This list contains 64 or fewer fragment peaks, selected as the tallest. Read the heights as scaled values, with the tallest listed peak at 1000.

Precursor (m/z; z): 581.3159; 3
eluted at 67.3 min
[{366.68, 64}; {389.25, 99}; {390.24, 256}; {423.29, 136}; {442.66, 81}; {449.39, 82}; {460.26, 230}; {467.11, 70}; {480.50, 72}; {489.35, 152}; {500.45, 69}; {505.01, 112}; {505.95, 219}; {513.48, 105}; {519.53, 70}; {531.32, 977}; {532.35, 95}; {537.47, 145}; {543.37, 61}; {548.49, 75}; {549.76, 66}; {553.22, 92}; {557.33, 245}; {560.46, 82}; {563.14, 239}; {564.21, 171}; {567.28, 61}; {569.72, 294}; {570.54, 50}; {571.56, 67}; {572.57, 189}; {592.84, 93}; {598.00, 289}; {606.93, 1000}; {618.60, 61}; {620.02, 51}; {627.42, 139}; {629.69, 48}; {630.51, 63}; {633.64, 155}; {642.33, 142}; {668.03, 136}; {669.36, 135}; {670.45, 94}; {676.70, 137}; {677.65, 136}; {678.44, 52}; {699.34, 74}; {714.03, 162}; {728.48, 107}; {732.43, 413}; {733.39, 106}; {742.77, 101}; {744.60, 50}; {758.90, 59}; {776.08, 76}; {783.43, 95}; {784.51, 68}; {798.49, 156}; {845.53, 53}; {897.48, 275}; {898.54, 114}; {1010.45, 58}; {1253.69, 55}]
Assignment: IIEELAEVLN[Deamidated]GAVGASR
Probability correct: 0.90
Theoretical neutral mass: 1740.9258 Da
Error: +0.1 ppm
Intensity explained: 29%
Neutral mass: 1740.926 Da
Stretches of unproven order: I1-A6, N10-G11, G14-R17
Marked peaks: y8^2 (366.68), y4 (390.24), y9^2 (423.29), b8^2 (449.39), y5 (489.35), b9^2 (505.95), y11^2 (537.47), y6-NH3 (543.37), y6 (560.46), b12^2 (627.42), b13-H2O^2 (668.03), b6 (669.36), y8 (732.43), y8 iso1 (733.39), b7 (798.49), y9 (845.53), b8 (897.48), b8 iso1 (898.54), b12 (1253.69)

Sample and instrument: The sample: run type: fraction series; organism: Methanosaeta and Candidatus Velamenicoccus archaeovorus (enrichment culture); material: cells; medium: methanogenic medium with limonene as carbon source; fraction: gel slice 10. Protease for the digest: trypsin. The mass spectrometer used was LTQ Orbitrap Velos, with CID as the fragmentation method. Fragments were measured at unit resolution, so match them within 0.5 m/z.